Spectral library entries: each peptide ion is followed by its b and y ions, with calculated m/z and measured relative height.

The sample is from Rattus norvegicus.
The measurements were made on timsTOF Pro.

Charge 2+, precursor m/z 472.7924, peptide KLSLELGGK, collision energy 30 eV
peak(204.134, 9) (y2)
peak(242.186, 3) (b2)
peak(261.156, 27) (y3)
peak(329.218, 10) (b3)
peak(374.240, 21) (y4)
peak(442.302, 7) (b4)
peak(503.282, 19) (y5)
peak(571.345, 9) (b5)
peak(616.366, 25) (y6)
peak(684.429, 6) (b6)
peak(703.398, 100) (y7)
peak(741.451, 2) (b7)
peak(798.472, 2) (b8)
peak(816.483, 83) (y8)

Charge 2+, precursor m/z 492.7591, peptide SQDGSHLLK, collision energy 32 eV
peak(260.197, 16) (y2)
peak(331.125, 15) (b3)
peak(373.281, 15) (y3)
peak(475.178, 30) (b5)
peak(510.340, 22) (y4)
peak(597.372, 23) (y5)
peak(612.237, 13) (b6)
peak(654.393, 34) (y6)
peak(725.321, 10) (b7)
peak(769.420, 100) (y7)
peak(838.405, 8) (b8)
peak(897.479, 2) (y8)

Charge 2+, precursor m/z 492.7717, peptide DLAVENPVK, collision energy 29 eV
peak(300.155, 51) (b3)
peak(343.234, 62) (y3)
peak(457.277, 66) (y4)
peak(528.266, 40) (b5)
peak(586.320, 45) (y5)
peak(685.388, 73) (y6)
peak(739.362, 28) (b7)
peak(756.425, 100) (y7)